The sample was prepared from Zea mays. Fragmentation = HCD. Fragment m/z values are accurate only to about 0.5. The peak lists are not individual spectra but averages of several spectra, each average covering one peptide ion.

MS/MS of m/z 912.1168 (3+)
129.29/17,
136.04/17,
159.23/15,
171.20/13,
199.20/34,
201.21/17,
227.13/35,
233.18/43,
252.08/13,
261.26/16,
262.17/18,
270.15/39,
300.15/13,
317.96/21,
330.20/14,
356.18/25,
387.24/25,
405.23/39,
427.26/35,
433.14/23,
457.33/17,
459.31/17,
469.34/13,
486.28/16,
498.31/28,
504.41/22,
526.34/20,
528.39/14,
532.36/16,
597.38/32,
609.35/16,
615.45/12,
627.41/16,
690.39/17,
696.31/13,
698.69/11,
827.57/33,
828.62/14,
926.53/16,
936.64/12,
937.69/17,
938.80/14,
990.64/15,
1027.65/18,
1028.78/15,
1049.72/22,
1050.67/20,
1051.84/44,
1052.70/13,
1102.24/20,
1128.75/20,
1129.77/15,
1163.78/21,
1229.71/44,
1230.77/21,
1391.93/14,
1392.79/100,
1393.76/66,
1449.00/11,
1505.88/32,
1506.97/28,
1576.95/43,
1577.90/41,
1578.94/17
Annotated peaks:
* 262.17 = y2 +SR
* 504.41 = y4 +LE
* 690.39 = y5 +W
* 827.57 = y6 +H
* 926.53 = y7 +V
* 1027.65 = y8 +T
* 1128.75 = y9 +T
* 1392.79 = y11 +YT
* 1505.88 = y12 +I
* 1576.95 = y13 +A
* 1051.84 = y18²⁺
* 1102.24 = y19²⁺ +T
* 270.15 = b3 +DGP
* 433.14 = b4 +Y
* 532.36 = b5 +V
* 1163.78 = b21-H2O²⁺
* 1229.71 = y10 or b12
* 136.04 = Y immonium
* 159.23 = W immonium
* 828.62 = y6 isotope
* 1028.78 = y8 isotope
* 1129.77 = y9 isotope
* 1393.76 = y11 isotope
* 1506.97 = y12 isotope
* 1577.90 = y13 isotope
Ranked matches: {"DGPYVTPEEAVAIYTTTVHWLESR": "very strong, 99%"}
PTMs: none
Theoretical neutral mass: 2733.3286 Da
Intensity explained: 49%
Bond coverage: 14 of 23
Order taken from the database: D1-P3, P7-V11, Y14-T15, L21-E22, S23-R24